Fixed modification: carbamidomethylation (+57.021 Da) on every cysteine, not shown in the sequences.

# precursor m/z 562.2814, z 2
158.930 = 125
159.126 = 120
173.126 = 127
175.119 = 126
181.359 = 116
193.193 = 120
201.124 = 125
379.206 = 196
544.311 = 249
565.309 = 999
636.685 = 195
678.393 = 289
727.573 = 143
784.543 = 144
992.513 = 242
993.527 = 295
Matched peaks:
y1 +R	175.12
y3 +FG	379.21
y5 +SV	565.31
y6 +L	678.39
y9 +GEQ	992.51
int. LS	201.12
Ranking:
1. MGEQLSVFGR (prob. 99%)
Modified residues: none | Formula: C48H78N14O15S | Monoisotopic mass: 1122.5492 Da | Precursor error: -0.8 ppm | Share of listed intensity explained: 55% | Source protein: Uncharacterized protein ZK632.12 (ZK632.12, P34657)

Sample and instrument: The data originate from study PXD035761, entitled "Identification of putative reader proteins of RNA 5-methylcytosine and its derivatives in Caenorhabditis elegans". The material is from Caenorhabditis elegans. Sample conditions: material: whole worm lysate, RNA bait pulldown; time: gravid adult; medium: NGM plates with E. coli HB101. The proteins were cleaved with trypsin. The peptides were measured on Q Exactive. Charge deconvolution was applied to those fragments whose charge was readable.